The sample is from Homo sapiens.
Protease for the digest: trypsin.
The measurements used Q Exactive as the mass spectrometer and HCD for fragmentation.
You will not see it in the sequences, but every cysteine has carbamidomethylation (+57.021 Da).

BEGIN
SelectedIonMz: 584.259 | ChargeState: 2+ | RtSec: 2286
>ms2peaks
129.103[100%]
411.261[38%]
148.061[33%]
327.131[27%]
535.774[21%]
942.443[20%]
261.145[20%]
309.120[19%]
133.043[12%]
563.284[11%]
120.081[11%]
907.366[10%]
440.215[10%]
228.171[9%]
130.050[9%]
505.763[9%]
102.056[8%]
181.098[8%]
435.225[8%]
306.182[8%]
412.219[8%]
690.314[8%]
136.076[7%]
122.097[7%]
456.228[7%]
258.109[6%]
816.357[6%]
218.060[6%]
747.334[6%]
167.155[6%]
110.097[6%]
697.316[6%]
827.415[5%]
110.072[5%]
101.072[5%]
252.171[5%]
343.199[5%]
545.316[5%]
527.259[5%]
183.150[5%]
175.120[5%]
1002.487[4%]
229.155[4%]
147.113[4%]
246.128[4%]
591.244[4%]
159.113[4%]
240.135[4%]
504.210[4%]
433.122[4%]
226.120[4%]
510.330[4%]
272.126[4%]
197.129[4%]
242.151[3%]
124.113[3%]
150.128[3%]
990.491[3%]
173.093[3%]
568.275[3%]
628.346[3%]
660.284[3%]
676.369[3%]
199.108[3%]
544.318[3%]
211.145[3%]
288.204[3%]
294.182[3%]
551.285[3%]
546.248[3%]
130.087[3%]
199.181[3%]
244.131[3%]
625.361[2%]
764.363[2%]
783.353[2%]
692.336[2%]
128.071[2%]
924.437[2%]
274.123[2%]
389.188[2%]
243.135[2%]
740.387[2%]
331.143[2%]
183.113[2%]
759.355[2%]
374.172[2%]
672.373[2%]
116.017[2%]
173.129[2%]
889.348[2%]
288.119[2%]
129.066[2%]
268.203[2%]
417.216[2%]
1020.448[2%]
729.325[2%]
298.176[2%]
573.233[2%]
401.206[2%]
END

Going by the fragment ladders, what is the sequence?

Precursor m/z 584.259 at 2+ works out to 1166.503 Da neutral mass.

b ions, from the N-terminus, starting at a proton (1.007):
b? 389.188: +388.181 = an unresolved gap
b? 504.210: +115.022 = D
b? 591.244: +87.034 = S
b? 690.314: +99.070 = V
b? 747.334: +57.020 = G
b? 907.366: +160.032 = C(+57.02)
b? 1020.448: +113.082 = L/I
Whole peptide (MH+, less water) minus the last b ion: 129.05 = E

These singly charged ions give only part of the sequence: [388.181]DSVGCLE. Read L as L or I.

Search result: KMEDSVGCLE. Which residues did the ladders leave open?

The gap of 388.181 is KME, calculated 388.178.
Its calculated mass is 1166.495 Da, and the precursor gives 1166.503.

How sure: almost certain, 99%
Peak annotations:
  102.056 imm E
  130.050 y(1)-H2O
  133.043 imm C(cam)
  148.061 y(1)
  243.135 y(2)-H2O
  261.145 y(2)
  374.172 b(7)^2
  389.188 b(3)
  504.210 b(4)
  573.233 b(5)-H2O
  591.244 b(5)
  690.314 b(6)
  729.325 b(7)-H2O
  747.334 b(7)
  889.348 b(8)-H2O
  907.366 b(8)
  1020.448 b(9)